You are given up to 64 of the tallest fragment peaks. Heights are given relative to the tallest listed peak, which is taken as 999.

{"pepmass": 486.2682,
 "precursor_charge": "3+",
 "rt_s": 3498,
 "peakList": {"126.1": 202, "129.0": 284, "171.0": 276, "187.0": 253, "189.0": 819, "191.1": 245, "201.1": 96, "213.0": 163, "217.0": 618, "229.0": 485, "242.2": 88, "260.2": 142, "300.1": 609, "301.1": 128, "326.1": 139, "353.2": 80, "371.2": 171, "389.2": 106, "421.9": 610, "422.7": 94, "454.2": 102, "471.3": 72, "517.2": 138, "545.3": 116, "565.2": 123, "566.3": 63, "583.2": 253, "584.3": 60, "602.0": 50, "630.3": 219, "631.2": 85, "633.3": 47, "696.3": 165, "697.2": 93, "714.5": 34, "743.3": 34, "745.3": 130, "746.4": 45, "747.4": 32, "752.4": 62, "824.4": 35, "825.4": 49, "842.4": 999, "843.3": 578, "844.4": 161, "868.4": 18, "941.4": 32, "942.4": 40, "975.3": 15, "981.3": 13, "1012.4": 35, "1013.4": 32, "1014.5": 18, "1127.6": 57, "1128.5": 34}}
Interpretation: SELDAVPDIKELK
Assignment confidence: secure
Modified residues: none; Molecular formula: C64H109N15O23; Theoretical neutral mass: 1455.7821 Da; Explained intensity: 55%; Precursor neutral mass: 1455.783 Da
Assignments: y2 260.2, y3 389.2, y4 517.2, y5 630.3, y6 745.3, y7 842.4, y7^2 421.9, y8 941.4, y8^2 471.3, y9 1012.4, y10 1127.6, b2 217.0, y1-H2O 129.0, y2-H2O 242.2, y3-H2O 371.2, y7-H2O 824.4, y7-NH3 825.4, a2 189.0, y5 isotope 631.2, y6 isotope 746.4, y7 isotope 843.3, y10 isotope 1128.5

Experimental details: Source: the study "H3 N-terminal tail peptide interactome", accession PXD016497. The analysed material came from Xenopus laevis. The sample: material: egg extract; extract: biotinylated H3.3 N-terminal tail peptide pull-down, streptavidin beads. Proteolysis: trypsin. Spectra were acquired by HCD fragmentation; the instrument was Orbitrap Fusion. Fragment tolerance: 0.5 m/z.